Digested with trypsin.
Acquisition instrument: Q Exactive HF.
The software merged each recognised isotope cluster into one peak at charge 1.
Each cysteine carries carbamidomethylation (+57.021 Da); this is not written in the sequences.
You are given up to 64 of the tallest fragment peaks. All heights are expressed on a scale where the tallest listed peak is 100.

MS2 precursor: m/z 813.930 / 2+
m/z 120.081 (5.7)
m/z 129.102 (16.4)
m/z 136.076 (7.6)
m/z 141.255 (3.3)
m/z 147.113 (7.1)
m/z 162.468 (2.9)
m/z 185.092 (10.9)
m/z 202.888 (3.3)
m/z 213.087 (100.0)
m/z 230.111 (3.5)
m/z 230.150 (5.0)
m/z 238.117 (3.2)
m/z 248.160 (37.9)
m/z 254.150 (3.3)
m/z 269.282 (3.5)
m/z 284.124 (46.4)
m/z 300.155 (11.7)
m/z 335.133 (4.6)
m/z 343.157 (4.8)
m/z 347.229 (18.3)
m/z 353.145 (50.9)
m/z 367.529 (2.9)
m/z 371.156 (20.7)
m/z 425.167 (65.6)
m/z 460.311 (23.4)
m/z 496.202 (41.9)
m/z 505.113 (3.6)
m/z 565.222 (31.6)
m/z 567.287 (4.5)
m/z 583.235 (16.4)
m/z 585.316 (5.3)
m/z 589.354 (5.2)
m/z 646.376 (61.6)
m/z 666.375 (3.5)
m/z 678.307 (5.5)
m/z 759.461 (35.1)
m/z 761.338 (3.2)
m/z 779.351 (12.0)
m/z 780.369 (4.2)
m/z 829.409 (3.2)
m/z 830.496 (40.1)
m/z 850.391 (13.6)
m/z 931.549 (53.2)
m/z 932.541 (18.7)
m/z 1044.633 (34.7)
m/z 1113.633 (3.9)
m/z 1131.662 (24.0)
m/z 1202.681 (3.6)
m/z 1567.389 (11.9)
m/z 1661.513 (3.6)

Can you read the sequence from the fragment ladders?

The uncharged mass of the precursor at m/z 813.930 (2+) is 1625.845 Da.

y series, read from the C-terminus, beginning at water plus a proton (19.018):
y1 147.113: +128.095 = K
y2 248.160: +101.047 = T
y3 347.229: +99.069 = V
y4 460.311: +113.082 = L/I
y5 589.354: +129.043 = E
y6 646.376: +57.022 = G
y7 759.461: +113.085 = L/I
y8 830.496: +71.035 = A
y9 931.549: +101.053 = T
y10 1044.633: +113.084 = L/I
y11 1131.662: +87.029 = S
Subtracting the last y ion from MH+: 495.19 = residues left unassigned

b series, N-terminal residue first, counted from a proton (1.007):
b2 213.087: +212.080 = maybe D + P; order not shown
b4 425.167: +212.080 = maybe D + P; order not shown
b5 496.202: +71.035 = A
b6 583.235: +87.033 = S

Reading, N- to C-terminus: [gap 212.080][gap 212.080]ASLTALGELVTK (unresolved stretches are given as masses). L is written for L/I.

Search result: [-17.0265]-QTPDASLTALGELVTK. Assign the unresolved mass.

- [-17.0265]-QT: calculated 212.080, observed 212.080
- PD: calculated 212.080, observed 212.080
Calculated mass 1625.851 Da; observed 1625.845 Da.

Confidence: 0.99
Matched peaks: 213.087 (b2), 425.167 (b4), 646.376 (y6), 931.549 (y9), 284.124 (int PDA), 496.202 (b5), 830.496 (y8), 248.160 (y2), 759.461 (y7), 1044.633 (y10), 565.222 (b6-H2O), 1131.662 (y11), 460.311 (y4), 371.156 (int PDAS), 347.229 (y3), 129.102 (y1-H2O), 583.235 (b6), 850.391 (b9-H2O), 779.351 (b8-H2O), 300.155 (int LGE), 185.092 (a2), 147.113 (y1), 678.307 (b7-H2O), 589.354 (y5), 230.150 (y2-H2O)